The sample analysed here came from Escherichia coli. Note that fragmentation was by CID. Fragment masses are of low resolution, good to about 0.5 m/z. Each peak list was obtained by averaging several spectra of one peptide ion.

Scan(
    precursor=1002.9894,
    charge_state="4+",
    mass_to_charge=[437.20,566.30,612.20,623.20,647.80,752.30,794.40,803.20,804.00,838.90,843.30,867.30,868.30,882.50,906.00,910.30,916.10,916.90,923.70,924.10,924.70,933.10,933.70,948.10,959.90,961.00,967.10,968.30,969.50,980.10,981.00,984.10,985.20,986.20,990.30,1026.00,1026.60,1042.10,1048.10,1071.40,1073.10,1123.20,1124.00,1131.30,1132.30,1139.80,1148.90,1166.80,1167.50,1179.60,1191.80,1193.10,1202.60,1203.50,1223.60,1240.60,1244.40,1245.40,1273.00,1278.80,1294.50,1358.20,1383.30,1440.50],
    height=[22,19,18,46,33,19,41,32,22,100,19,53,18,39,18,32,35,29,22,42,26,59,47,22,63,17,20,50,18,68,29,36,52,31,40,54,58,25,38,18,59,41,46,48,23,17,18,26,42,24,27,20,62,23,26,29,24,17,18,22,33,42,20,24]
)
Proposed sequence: ALAHFM[Oxidation]GVPVAIAPTIASTDAPC[Carbamidomethyl]SALSVIYTDEGEFDR
Confidence: 90%
Formula: C177H274N44O58S2 | Backbone bonds with an ion: 16 of 37 | Protein match: Glycerol dehydrogenase (gldA, P0A9S5) | Protein positions: 102-139 | Protein's organism: Escherichia coli | Order not shown by the fragments: A1-V8, P9-I12, P14-I16, P22-V28, G34-E35, F36-R38
What each peak is:
| m/z | ion |
|---|---|
| 437.20 | y3 |
| 623.20 | y5 |
| 752.30 | y6 |
| 867.30 | y7 |
| 968.30 | y8 |
| 1131.30 | y9 |
| 1244.40 | y10 |
| 980.10 | y17(2+) |
| 1073.10 | y19(2+) |
| 1123.20 | y20(2+) |
| 1167.50 | y21(2+) |
| 1202.60 | y22(2+) |
| 1358.20 | y25(2+) |
| 843.30 | b8 |
| 1223.60 | b12 |
| 612.20 | b12(2+) |
| 1294.50 | b13 |
| 647.80 | b13(2+) |
| 838.90 | b17(2+) |
| 882.50 | b18(2+) |
| 933.10 | b19(2+) |
| 990.30 | b20(2+) |
| 1026.00 | b21(2+) |
| 1383.30 | b28(2+) |
| 566.30 | y4 or y9(2+) |
| 868.30 | y7+i |
| 1132.30 | y9+i |
| 1245.40 | y10+i |